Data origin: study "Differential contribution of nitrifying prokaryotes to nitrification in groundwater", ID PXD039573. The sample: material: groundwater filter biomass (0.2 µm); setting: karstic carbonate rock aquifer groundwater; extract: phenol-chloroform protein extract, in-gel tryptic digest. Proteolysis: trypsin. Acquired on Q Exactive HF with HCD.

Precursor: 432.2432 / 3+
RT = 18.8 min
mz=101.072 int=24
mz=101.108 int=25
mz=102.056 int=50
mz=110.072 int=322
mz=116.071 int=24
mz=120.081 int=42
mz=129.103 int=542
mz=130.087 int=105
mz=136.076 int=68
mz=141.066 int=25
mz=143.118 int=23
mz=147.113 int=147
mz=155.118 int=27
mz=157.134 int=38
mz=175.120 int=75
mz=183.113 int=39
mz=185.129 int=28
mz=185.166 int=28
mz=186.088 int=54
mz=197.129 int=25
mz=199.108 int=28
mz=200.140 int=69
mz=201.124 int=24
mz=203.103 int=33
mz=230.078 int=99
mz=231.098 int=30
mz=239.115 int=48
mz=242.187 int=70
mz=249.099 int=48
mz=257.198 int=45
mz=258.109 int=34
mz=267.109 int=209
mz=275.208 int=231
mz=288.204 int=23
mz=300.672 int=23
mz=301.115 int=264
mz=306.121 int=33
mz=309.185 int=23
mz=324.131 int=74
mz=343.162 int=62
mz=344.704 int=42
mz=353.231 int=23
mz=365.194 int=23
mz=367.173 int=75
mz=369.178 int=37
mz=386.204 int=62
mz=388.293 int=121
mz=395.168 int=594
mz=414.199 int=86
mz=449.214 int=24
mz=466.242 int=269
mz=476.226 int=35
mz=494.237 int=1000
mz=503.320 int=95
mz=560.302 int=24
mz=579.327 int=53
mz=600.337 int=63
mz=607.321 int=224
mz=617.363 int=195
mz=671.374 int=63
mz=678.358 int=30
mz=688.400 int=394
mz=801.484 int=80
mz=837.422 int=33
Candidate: HEGAVIANDIKK (confident)
Modifications: none; Elemental formula: C56H95N17O18; Calculated mass: 1293.7041 Da; Mass error: +2.8 ppm; Share of listed intensity explained: 88%; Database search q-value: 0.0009; Precursor neutral mass: 1293.708 Da
Identified fragments:
m/z 101.108: immonium K
m/z 102.056: immonium E
m/z 110.072: immonium H
m/z 129.103: y1-H2O+
m/z 130.087: y1-NH3+
m/z 147.113: y1+
m/z 157.134: internal IA-CO
m/z 185.129: internal IA
m/z 186.088: internal AN
m/z 230.078: internal ND
m/z 239.115: a2+
m/z 242.187: internal IK
m/z 249.099: b2-H2O+
m/z 257.198: y2-H2O+
m/z 258.109: internal EGA
m/z 267.109: b2+
m/z 275.208: y2+
m/z 300.672: y5-NH3++
m/z 301.115: internal AND
m/z 306.121: b3-H2O+
m/z 309.185: y5++
m/z 324.131: b3+
m/z 343.162: internal NDI
m/z 344.704: y6++
m/z 367.173: a4+
m/z 388.293: y3+
m/z 395.168: b4+
m/z 414.199: internal IAND
m/z 466.242: a5+
m/z 476.226: b5-H2O+
m/z 494.237: b5+
m/z 503.320: y4+
m/z 579.327: y11++
m/z 600.337: y5-NH3+
m/z 607.321: b6+
m/z 617.363: y5+
m/z 671.374: y6-NH3+
m/z 678.358: b7+
m/z 688.400: y6+
m/z 801.484: y7+